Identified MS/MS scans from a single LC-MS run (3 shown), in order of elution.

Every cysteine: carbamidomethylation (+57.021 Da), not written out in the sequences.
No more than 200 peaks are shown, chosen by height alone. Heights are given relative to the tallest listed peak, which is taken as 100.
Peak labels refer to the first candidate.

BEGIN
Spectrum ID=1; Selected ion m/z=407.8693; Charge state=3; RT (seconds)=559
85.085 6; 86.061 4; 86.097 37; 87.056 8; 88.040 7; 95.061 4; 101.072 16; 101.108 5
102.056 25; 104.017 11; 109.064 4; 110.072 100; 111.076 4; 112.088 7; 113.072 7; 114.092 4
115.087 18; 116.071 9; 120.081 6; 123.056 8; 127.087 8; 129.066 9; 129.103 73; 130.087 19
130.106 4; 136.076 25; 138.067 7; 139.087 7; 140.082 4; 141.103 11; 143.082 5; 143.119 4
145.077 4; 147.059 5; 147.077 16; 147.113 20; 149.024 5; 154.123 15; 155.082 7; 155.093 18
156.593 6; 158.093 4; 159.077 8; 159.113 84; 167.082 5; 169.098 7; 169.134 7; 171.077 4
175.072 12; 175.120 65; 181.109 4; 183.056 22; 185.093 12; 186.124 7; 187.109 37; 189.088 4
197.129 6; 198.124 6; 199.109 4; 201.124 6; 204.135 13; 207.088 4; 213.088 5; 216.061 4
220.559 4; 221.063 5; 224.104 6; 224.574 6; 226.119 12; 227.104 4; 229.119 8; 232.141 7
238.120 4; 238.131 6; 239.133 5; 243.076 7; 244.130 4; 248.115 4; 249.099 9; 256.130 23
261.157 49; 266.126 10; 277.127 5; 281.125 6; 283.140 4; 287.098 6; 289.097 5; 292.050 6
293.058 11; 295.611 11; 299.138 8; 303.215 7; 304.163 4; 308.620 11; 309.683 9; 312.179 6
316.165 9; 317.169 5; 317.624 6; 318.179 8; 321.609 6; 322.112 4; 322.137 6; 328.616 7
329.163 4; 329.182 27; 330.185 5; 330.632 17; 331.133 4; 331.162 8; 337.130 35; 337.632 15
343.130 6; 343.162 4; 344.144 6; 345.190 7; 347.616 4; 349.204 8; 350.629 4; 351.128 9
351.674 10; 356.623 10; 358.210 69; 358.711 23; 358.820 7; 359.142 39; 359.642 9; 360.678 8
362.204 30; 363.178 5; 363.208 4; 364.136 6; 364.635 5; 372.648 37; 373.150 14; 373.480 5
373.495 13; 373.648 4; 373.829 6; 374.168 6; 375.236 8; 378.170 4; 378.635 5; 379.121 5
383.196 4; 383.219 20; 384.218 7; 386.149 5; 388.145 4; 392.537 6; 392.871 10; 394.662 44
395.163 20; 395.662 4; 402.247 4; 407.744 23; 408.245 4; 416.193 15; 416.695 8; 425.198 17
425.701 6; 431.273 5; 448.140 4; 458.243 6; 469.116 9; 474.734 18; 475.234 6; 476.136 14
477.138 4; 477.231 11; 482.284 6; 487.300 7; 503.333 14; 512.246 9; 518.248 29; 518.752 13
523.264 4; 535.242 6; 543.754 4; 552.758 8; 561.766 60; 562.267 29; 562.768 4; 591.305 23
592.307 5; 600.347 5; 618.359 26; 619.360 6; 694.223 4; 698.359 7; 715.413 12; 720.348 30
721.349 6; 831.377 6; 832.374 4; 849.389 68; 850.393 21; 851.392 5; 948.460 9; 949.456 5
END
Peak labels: 175.120 = y1 +R, 303.215 = y2 +K, 431.273 = y3 +Q, 591.305 = y4 +C, 720.348 = y5 +E, 360.678 = y5²⁺, 849.389 = y6 +E, 425.198 = y6²⁺, 948.460 = y7 +V, 474.734 = y7²⁺, 518.248 = y8²⁺ +S, 561.766 = y9²⁺ +S, 187.109 = b2 +VS, 158.093 = y1-NH3, 351.674 = y5-H2O²⁺, 831.377 = y6-H2O, 416.193 = y6-H2O²⁺, 552.758 = y9-H2O²⁺, 169.098 = b2-H2O, 256.130 = b3-H2O, 159.113 = a2, 101.072 = immonium Q, 101.108 = immonium K, 102.056 = immonium E, 112.088 = immonium R-NH3, 416.695 = y6-H2O²⁺ M+1, 425.701 = y6²⁺ M+1, 475.234 = y7²⁺ M+1, 518.752 = y8²⁺ M+1, 562.267 = y9²⁺ M+1, 562.768 = y9²⁺ M+2, 592.307 = y4 M+1, 721.349 = y5 M+1, 832.374 = y6-H2O M+1, 850.393 = y6 M+1, 851.392 = y6 M+2, 949.456 = y7 M+1
Peptide call: VSSVEECQKR [0.99]
Chemical formula: C48H84N16O19S
Cleavages seen: 9 of 9
Protein match: Plasma kallikrein (KLKB1, P03952)
Species: Homo sapiens

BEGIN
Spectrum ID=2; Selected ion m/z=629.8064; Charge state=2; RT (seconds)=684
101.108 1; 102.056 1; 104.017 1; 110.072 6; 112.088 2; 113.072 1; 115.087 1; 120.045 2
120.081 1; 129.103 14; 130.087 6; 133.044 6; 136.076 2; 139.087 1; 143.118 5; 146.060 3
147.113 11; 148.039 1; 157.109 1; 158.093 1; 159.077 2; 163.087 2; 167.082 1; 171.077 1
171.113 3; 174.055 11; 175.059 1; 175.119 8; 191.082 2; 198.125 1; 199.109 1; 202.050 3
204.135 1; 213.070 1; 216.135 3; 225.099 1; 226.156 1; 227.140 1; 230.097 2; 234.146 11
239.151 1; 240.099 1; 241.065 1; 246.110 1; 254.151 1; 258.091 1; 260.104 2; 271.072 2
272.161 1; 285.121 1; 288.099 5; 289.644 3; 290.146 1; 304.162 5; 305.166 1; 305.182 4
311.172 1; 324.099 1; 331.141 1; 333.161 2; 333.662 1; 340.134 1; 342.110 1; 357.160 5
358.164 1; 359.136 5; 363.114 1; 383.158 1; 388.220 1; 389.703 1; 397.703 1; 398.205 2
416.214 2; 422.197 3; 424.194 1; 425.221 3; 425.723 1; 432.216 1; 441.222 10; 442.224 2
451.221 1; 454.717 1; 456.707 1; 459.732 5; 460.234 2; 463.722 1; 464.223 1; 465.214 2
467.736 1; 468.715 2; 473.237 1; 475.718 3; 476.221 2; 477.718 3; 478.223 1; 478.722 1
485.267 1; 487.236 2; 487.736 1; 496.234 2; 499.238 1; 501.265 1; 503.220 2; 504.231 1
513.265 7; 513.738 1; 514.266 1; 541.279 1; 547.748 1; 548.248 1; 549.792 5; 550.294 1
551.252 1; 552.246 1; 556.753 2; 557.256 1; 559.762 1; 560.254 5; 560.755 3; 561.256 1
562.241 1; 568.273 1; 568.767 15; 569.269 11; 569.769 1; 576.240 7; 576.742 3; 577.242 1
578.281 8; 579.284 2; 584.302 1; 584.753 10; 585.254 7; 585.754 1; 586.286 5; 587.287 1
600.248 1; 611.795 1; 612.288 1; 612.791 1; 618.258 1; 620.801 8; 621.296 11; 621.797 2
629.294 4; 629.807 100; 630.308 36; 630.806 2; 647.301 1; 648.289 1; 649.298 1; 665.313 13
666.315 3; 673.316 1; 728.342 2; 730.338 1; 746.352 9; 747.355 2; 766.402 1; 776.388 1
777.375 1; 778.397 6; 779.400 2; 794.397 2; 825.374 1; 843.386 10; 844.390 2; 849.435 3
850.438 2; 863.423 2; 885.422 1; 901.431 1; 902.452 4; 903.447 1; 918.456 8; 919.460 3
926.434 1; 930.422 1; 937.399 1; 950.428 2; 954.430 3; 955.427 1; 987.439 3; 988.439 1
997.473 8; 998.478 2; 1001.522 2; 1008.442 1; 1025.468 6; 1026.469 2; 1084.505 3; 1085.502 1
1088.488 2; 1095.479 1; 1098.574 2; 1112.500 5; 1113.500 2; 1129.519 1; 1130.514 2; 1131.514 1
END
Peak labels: 147.113 = y1 +K, 234.146 = y2 +S, 305.182 = y3 +A, 465.214 = y4 +C, 552.246 = y5 +S, 649.298 = y6 +P, 746.352 = y7 +P, 902.452 = y8 +R, 1001.522 = y9 +V, 501.265 = y9²⁺, 1098.574 = y10 +P, 549.792 = y10²⁺, 258.091 = b2 +CP, 357.160 = b3 +V, 513.265 = b4 +R, 794.397 = b7 +PPS, 397.703 = b7²⁺, 954.430 = b8 +C, 477.718 = b8²⁺, 1025.468 = b9 +A, 1112.500 = b10 +S, 556.753 = b10²⁺, 129.103 = y1-H2O, 130.087 = y1-NH3, 216.135 = y2-H2O, 728.342 = y7-H2O, 885.422 = y8-NH3, 541.279 = y10-NH3²⁺, 496.234 = b4-NH3, 776.388 = b7-H2O, 777.375 = b7-NH3, 937.399 = b8-NH3, 468.715 = b8-H2O²⁺, 1008.442 = b9-NH3, 504.231 = b9-H2O²⁺, 1095.479 = b10-NH3, 547.748 = b10-H2O²⁺, 133.044 = a1, 230.097 = a2, 485.267 = a4, 766.402 = a7, 926.434 = a8, 997.473 = a9, 1084.505 = a10, 620.801 = p-H2O²⁺, 621.296 = p-NH3²⁺, 629.807 = p²⁺, 600.248 = internal PPSCAS, 101.108 = immonium K, 112.088 = immonium R-NH3, 358.164 = b3 M+1, 478.223 = b8²⁺ M+1, 514.266 = b4 M+1, 548.248 = b10-H2O²⁺ M+1, 550.294 = y10²⁺ M+1, 557.256 = b10²⁺ M+1, 621.797 = p-NH3²⁺ M+1, 630.308 = p²⁺ M+1, 630.806 = p²⁺ M+2, 747.355 = y7 M+1, 903.447 = y8 M+1, 955.427 = b8 M+1, 998.478 = a9 M+1, 1026.469 = b9 M+1, 1085.502 = a10 M+1, 1113.500 = b10 M+1
Peptide call: CPVRPPSCASK [0.99]
Chemical formula: C51H87N17O16S2
Cleavages seen: 10 of 10
Protein match: Plakophilin-1 (PKP1, Q13835)
Species: Homo sapiens

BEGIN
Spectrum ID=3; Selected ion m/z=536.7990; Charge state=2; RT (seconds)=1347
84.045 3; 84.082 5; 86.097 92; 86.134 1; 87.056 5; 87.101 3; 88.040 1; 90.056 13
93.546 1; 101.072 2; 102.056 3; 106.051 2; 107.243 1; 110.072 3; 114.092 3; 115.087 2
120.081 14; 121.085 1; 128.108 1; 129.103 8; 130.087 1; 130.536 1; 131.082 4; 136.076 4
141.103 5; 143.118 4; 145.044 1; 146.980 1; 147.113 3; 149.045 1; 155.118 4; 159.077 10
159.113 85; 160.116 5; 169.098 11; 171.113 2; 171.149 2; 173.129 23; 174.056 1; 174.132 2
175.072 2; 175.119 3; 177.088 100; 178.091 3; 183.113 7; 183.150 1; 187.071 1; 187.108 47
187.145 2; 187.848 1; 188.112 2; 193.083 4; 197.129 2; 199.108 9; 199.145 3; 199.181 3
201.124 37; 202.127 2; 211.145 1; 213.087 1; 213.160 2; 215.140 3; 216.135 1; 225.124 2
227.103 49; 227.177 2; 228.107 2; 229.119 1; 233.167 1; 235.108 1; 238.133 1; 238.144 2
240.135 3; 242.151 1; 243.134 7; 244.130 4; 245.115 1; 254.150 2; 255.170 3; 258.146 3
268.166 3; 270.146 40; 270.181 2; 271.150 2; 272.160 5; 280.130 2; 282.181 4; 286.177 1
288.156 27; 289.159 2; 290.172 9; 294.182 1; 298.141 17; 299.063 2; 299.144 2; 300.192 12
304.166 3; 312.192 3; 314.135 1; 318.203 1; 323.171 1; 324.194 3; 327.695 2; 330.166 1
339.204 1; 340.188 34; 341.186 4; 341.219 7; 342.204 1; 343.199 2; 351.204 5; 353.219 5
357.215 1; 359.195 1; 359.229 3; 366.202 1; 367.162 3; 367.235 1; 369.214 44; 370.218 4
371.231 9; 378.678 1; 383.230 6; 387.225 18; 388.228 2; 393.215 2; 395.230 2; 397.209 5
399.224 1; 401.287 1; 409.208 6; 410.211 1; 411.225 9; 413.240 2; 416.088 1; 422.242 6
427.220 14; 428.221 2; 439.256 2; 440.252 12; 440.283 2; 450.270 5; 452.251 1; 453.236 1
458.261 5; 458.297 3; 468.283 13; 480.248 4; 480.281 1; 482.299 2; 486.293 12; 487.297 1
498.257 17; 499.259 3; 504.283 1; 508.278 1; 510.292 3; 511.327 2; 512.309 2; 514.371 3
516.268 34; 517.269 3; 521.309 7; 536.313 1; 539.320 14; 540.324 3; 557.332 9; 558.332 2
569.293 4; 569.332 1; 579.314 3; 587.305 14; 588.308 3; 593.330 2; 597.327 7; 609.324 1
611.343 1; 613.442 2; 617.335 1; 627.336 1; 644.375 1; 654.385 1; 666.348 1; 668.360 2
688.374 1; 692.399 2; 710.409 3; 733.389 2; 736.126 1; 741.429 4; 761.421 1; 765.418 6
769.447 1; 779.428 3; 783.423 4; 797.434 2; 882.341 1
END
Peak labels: 90.056 = y1 +A, 177.088 = y2 +S, 290.172 = y3 +L, 516.268 = y5 +PE, 587.305 = y6 +A, 187.108 = b2 +SV, 288.156 = b3 +T, 387.225 = b4 +V, 486.293 = b5 +V, 557.332 = b6 +A, 654.385 = b7 +P, 783.423 = b8 +E, 159.077 = y2-H2O, 272.160 = y3-H2O, 498.257 = y5-H2O, 569.293 = y6-H2O, 668.360 = y7-H2O, 169.098 = b2-H2O, 270.146 = b3-H2O, 369.214 = b4-H2O, 468.283 = b5-H2O, 539.320 = b6-H2O, 765.418 = b8-H2O, 159.113 = a2, 359.229 = a4, 458.297 = a5, 143.118 = internal VA-CO, 171.113 = internal VA, 171.149 = internal VV-CO, 173.129 = internal VT-CO, 183.113 = internal VT-H2O, 199.108 = internal PE-CO, 199.145 = internal VV, 201.124 = internal VT, 215.140 = internal EL-CO, 225.124 = internal EL-H2O, 227.103 = internal PE, 243.134 = internal EL, 268.166 = internal VAP, 270.181 = internal VVA, 280.130 = internal APE-H2O, 282.181 = internal VTV-H2O, 298.141 = internal APE, 300.192 = internal VTV, 330.166 = internal ELS, 340.188 = internal PEL, 367.235 = internal VVAP, 371.231 = internal TVVA, 397.209 = internal VAPE, 411.225 = internal APEL, 427.220 = internal PELS, 84.045 = immonium E-H2O, 86.097 = immonium L/I, 102.056 = immonium E, 87.101 = immonium L/I M+1, 160.116 = a2 M+1, 174.132 = internal VT-CO M+1, 178.091 = y2 M+1, 188.112 = b2 M+1, 202.127 = internal VT M+1, 228.107 = internal PE M+1, 271.150 = b3-H2O M+1, 289.159 = b3 M+1, 299.144 = internal APE M+1, 370.218 = b4-H2O M+1, 388.228 = b4 M+1, 428.221 = internal PELS M+1, 487.297 = b5 M+1, 499.259 = y5-H2O M+1, 517.269 = y5 M+1, 540.324 = b6-H2O M+1, 558.332 = b6 M+1, 588.308 = y6 M+1
Peptide call: SVTVVAPELSA [0.99]
Chemical formula: C47H81N11O17
Cleavages seen: 9 of 10
Protein match: Protein 4.2 (EPB42, P16452)
Species: Homo sapiens

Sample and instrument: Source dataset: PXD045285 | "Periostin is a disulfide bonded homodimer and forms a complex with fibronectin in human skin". The biological material was derived from Homo sapiens. Sample details: material: pulmonary fibroblasts; fraction: gel band 7; extract: silver-stained gel band, in-gel tryptic digest. The digesting enzyme was trypsin. The measurements used Orbitrap Eclipse as the mass spectrometer and HCD for fragmentation.